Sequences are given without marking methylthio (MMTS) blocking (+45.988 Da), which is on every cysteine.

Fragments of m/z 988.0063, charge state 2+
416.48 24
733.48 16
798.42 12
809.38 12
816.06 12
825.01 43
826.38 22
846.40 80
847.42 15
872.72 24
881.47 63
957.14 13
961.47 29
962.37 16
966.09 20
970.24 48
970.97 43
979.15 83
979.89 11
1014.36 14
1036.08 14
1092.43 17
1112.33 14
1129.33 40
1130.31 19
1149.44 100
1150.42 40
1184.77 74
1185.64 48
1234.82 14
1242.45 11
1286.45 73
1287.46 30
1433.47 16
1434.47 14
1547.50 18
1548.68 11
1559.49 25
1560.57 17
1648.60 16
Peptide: NVLTNFHGMDLTTDKLR
Probability correct: 0.99
Formula: C85H139N25O27S | Theoretical neutral mass: 1973.9993 Da | Mass error: -0.6 ppm | Cleavages seen: 11 of 16 | Neutral mass: 1973.998 Da
Ions assigned: y6 (733.48), a7 (798.42), b7-NH3 (809.38), y14-H2O++ (816.06), y14++ (825.01), b7 (826.38), y7 (846.40), y7 13C (847.42), y15++ (881.47), y8 (961.47), y8 13C (962.37), prec-H2O++ (979.15), b9 (1014.36), y9 (1092.43), b10-NH3 (1112.33), b10 (1129.33), b10 13C (1130.31), y10 (1149.44), y10 13C (1150.42), b11 (1242.45), y11 (1286.45), y11 13C (1287.46), y12 (1433.47), y12 13C (1434.47), y13 (1547.50), y13 13C (1548.68), b14 (1559.49), b14 13C (1560.57), y14 (1648.60)

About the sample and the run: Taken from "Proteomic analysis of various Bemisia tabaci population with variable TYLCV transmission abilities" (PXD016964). The biological material was derived from Bemisia tabaci. Digestion protease: trypsin. Source instrument: LTQ Orbitrap Velos. Expect fragment mass errors of up to 0.5 m/z.